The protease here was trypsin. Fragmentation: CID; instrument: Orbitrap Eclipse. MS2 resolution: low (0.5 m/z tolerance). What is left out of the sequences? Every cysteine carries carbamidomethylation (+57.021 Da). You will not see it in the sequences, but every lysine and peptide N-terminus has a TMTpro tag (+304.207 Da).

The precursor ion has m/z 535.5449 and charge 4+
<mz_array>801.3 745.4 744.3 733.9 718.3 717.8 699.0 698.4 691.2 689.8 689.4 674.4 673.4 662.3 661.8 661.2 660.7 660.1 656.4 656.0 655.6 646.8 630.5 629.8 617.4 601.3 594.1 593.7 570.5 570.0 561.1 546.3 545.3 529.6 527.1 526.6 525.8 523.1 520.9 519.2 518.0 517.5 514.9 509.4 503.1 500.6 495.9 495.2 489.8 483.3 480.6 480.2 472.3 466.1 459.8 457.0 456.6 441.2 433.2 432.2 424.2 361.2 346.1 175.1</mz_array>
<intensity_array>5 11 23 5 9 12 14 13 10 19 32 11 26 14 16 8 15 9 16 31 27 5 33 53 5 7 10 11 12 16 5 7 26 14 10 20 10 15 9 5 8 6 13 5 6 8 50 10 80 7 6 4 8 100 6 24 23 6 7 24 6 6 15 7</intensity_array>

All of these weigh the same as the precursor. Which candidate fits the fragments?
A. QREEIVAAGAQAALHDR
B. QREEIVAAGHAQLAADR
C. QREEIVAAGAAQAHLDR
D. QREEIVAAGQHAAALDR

B, that is, QREEIVAAGHAQLAADR. b and y ions matched in the spectrum: 14 for A, 22 for B, 14 for C and 15 for D.

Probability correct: 99%
Fragment assignments: 175.1 = y1; 361.2 = y3; 432.2 = y4; 441.2 = y8^2; 466.1 = b10^3; 489.8 = b11^3; 545.3 = y5; 546.3 = y5 13C; 601.3 = b8^2; 629.8 = b9^2; 646.8 = y13^2; 656.0 = b16^3; 673.4 = y6; 674.4 = y6 13C; 689.4 = b10-18^2; 698.4 = b10^2; 718.3 = b3; 733.9 = b11^2; 744.3 = y7; 745.4 = y7 13C